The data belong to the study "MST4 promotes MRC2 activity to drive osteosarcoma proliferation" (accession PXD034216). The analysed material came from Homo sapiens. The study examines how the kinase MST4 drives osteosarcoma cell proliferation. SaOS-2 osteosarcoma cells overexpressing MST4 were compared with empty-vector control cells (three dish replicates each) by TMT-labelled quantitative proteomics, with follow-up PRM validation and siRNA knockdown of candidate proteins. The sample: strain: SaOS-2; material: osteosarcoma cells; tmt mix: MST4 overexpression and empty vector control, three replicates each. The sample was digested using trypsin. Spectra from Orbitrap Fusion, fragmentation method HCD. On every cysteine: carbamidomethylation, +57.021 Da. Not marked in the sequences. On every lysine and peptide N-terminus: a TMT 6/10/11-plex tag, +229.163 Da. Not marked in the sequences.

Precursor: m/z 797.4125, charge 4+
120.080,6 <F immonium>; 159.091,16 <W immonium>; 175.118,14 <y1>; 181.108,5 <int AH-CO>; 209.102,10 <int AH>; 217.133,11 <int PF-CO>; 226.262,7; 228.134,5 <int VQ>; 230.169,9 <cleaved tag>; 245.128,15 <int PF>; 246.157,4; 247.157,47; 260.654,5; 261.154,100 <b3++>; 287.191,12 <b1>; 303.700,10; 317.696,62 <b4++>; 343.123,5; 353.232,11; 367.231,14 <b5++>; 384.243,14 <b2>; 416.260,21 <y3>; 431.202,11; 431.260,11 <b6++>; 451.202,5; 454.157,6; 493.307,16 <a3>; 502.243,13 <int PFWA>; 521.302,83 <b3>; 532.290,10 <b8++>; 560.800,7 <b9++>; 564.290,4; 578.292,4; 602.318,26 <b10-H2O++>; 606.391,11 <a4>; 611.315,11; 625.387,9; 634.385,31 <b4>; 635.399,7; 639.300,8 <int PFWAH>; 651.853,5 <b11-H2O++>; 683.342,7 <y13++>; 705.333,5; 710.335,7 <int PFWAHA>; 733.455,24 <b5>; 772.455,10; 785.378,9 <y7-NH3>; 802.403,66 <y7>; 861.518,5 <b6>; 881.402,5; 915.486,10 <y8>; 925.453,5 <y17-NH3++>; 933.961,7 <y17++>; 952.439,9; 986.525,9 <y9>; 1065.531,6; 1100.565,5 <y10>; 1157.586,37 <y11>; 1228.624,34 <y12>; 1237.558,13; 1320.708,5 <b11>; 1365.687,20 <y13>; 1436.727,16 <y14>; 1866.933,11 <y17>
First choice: GPHLVQSDGTVPFWAHAGNAIPSSDQIR, probability 99%
Mods: only the fixed ones
Formula: C139[13C]4H217N40[15N]O42
Protein: Protein ERGIC-53 (LMAN1, P49257)
Taxon: Homo sapiens
Measured neutral mass: 3185.621 Da